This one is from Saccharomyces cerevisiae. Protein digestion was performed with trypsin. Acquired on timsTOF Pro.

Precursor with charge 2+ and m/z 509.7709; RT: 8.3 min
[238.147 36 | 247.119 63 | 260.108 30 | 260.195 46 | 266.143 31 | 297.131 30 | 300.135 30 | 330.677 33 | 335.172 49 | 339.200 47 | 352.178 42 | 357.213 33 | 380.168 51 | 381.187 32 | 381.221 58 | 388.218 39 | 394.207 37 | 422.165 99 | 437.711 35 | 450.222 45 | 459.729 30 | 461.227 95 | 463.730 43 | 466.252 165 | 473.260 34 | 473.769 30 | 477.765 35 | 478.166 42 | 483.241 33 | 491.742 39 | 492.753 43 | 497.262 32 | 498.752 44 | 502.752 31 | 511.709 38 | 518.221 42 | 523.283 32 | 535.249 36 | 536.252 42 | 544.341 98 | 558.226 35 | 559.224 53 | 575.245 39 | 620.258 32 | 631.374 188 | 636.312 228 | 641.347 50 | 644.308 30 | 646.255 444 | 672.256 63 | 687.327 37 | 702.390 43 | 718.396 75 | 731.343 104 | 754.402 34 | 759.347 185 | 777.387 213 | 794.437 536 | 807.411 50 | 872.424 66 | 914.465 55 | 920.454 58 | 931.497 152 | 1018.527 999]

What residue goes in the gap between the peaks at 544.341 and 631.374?
The peaks are 87.033 apart, matching serine (S) with residue mass 87.032.

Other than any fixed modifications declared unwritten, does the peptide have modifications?
Negative.

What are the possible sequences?
* SHYSGNIIK (0.99)

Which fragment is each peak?
p = 1018.527, y7 = 794.437, b6 = 646.255, y6 = 631.374, b7 = 759.347, y8²⁺ = 466.252, y8 = 931.497, a7 = 731.343, int(YSGN) = 422.165, y5 = 544.341, b8 = 872.424, y8-NH3 = 914.465, b7²⁺ = 380.168, y2 = 260.195

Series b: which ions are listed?
b6, b7 and b8.

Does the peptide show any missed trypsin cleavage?
No.

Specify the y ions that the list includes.
y2, y5, y6, y7 and y8.

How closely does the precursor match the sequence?
The calculated m/z comes out at 509.7694, for an error of +2.8 ppm.